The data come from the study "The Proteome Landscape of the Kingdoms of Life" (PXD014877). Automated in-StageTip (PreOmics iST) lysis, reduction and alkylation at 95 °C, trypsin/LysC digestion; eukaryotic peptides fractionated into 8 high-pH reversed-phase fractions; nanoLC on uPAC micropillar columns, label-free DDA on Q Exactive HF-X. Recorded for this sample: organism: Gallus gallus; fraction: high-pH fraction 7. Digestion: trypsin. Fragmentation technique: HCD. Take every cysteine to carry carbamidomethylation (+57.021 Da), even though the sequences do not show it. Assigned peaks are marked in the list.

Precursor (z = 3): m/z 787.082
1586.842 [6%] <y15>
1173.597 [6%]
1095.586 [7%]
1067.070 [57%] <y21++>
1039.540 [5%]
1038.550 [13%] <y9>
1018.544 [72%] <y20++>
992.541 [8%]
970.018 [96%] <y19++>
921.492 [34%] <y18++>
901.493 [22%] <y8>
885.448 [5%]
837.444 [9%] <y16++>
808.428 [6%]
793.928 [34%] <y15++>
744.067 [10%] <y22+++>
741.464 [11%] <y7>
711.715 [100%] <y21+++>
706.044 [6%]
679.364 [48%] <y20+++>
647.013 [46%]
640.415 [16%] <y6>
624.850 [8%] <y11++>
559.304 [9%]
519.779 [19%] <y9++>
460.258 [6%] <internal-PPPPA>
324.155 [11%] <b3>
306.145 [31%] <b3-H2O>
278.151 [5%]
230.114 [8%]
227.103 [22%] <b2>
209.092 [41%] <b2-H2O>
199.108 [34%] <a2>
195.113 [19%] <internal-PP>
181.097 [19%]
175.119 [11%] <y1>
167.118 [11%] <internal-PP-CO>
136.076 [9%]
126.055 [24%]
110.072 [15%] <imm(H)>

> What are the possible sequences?
- EPPPPPASPGPSPLHCTPVGVIR (0.99)